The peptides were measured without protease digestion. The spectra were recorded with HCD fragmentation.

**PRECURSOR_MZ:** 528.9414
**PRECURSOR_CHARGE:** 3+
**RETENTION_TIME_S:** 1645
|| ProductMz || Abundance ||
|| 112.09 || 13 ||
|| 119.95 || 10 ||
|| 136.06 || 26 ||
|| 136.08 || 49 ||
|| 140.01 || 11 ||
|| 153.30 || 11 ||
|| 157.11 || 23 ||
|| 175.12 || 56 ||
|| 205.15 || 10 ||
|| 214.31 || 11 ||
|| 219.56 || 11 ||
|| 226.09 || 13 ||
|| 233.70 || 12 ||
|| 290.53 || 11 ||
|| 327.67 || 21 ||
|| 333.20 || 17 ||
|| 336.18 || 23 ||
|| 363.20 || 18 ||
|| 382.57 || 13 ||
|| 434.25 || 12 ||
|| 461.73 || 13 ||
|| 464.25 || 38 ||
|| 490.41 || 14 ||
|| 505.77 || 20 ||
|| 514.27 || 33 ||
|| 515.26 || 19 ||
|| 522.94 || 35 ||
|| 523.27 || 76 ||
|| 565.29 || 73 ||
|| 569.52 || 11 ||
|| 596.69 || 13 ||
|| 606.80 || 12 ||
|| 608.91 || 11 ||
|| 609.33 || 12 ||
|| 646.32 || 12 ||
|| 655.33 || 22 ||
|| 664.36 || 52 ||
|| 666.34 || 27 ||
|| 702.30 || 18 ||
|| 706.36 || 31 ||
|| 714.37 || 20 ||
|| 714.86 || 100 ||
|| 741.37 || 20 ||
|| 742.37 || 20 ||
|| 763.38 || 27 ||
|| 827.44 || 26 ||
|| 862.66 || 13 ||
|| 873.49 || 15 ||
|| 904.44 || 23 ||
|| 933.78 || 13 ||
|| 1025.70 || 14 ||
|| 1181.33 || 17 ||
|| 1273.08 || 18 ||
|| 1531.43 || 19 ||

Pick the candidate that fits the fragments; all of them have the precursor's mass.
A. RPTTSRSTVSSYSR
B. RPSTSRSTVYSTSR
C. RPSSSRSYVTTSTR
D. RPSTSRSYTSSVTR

Answer: C

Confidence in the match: high, 99%
Fragment annotation:
| m/z | ion |
|---|---|
| 112.09 | Imm-R-17 |
| 136.08 | Imm-Y |
| 157.11 | y1-18 |
| 175.12 | y1 |
| 327.67 | b6-17^2 |
| 336.18 | b6^2 |
| 363.20 | y3 |
| 464.25 | y4 |
| 515.26 | b5 |
| 522.94 | precursor-18^3 |
| 523.27 | precursor-17^3 |
| 565.29 | y5 |
| 646.32 | b12-18^2 |
| 655.33 | b12^2 |
| 664.36 | y6 |
| 666.34 | y12^2 |
| 706.36 | y13-17^2 |
| 714.86 | y13^2 |
| 741.37 | b7-17 |
| 827.44 | y7 |
| 904.44 | b8-17 |